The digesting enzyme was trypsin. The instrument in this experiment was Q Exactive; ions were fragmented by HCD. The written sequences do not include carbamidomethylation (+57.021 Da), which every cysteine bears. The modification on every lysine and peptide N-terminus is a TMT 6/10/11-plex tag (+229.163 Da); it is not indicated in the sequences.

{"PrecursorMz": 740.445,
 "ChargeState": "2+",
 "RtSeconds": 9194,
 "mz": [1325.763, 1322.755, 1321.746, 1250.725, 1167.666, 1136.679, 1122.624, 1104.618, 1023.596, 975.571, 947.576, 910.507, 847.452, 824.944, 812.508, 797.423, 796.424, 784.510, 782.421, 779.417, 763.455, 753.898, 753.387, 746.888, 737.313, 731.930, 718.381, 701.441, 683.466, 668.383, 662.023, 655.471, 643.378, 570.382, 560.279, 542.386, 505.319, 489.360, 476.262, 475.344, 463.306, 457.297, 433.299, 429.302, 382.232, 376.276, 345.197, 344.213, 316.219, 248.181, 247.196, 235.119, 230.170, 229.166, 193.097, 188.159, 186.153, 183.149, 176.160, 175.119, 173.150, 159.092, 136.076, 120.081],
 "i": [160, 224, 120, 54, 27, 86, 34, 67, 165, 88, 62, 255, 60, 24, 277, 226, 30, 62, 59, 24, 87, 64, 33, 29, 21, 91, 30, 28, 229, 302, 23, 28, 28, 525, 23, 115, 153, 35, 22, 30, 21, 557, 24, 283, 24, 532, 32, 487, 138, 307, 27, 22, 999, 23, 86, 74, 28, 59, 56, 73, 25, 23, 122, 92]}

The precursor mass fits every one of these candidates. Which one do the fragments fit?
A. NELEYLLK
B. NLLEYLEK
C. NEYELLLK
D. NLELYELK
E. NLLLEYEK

(E)
Matched b and y ions: 5 for A, 10 for B, 5 for C, 7 for D and 14 for E.

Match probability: 99%
Annotated peaks:
mz,ion
136.08,Imm-Y
230.17,intact tag
316.22,a1+
344.21,b1+
376.28,y1+
429.30,a2+
457.30,b2+
505.32,y2+
542.39,a3+
570.38,b3+
655.47,a4+
668.38,y3+
683.47,b4+
731.93,prec-NH3++
779.42,y4-H2O+
784.51,a5+
797.42,y4+
812.51,b5+
910.51,y5+
947.58,a6+
975.57,b6+
1023.60,y6+
1104.62,b7+
1136.68,y7+